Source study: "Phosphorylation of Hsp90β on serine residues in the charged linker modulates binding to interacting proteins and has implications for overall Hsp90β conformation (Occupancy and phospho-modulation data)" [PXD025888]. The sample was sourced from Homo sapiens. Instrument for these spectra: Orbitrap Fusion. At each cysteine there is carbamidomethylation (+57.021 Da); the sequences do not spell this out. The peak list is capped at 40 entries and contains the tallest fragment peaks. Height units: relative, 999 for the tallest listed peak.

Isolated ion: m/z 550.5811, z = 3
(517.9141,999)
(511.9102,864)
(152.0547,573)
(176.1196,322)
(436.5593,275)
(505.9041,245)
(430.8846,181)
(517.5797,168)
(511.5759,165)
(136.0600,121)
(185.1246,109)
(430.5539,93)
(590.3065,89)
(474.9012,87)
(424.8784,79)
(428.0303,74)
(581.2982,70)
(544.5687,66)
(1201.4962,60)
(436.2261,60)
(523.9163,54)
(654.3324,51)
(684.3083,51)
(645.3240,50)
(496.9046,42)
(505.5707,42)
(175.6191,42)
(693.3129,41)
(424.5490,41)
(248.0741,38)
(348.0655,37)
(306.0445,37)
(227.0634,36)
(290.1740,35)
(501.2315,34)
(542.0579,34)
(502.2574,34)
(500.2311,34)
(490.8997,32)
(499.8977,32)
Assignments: none
Candidate: no peptide assigned